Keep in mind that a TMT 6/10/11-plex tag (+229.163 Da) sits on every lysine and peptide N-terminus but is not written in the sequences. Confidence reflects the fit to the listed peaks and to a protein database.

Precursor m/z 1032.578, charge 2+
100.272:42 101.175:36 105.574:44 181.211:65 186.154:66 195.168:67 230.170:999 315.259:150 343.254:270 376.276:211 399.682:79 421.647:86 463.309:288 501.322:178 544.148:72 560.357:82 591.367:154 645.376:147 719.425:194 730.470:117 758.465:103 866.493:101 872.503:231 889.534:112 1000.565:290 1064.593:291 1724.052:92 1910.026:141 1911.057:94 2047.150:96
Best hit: LGTSGLNQPTFQQSK (99%)
Modified residues: only the fixed ones
Theoretical neutral mass: 2063.1417 Da
Intensity explained: 76%
Bond coverage: 11 of 14
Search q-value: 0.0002
Residues whose order the peaks leave open: G2-T3, S4-G5, P9-T10
Identified fragments: 230.17 = cleaved tag | 1064.59 = y7 | 1000.57 = b8 | 463.31 = y2 | 343.25 = b1 | 872.50 = b7 | 376.28 = y1 | 719.43 = y4 | 501.32 = b3 | 591.37 = y3 | 315.26 = a1 | 645.38 = b5 | 730.47 = a6 | 758.47 = b6 | 866.49 = y5

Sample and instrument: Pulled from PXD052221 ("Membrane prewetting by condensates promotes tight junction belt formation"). The origin of the sample is Canis lupus familiaris. Conditions of this sample: strain: MDCK-II. Digestion was done with trypsin. Recorded on Orbitrap Fusion Lumos.